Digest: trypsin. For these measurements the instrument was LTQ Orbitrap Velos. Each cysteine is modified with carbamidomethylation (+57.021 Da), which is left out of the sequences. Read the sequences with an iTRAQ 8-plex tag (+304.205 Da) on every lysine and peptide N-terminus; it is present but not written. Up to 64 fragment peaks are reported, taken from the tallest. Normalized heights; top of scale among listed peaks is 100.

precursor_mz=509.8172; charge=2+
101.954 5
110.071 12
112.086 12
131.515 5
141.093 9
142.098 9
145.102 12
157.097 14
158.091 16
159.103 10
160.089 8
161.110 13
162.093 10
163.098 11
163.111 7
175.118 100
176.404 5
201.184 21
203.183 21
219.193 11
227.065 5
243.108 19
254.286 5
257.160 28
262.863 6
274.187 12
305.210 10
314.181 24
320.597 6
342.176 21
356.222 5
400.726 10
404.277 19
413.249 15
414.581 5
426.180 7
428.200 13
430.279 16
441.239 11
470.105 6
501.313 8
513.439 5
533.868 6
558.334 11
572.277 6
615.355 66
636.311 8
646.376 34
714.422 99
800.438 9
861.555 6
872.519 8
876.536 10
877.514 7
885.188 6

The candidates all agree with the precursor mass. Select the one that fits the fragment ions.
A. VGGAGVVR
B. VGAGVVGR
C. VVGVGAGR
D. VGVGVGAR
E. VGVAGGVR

Chosen: A (VGGAGVVR).

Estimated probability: 99%
Peak annotations: [(175.118, "y1"), (274.187, "y2"), (430.279, "y4"), (501.313, "y5"), (558.334, "y6"), (615.355, "y7"), (404.277, "b1"), (646.376, "b5"), (158.091, "y1-17"), (257.160, "y2-17"), (413.249, "y4-17"), (243.108, "internal GGAG"), (112.086, "immonium R-17"), (305.210, "cleaved tag")]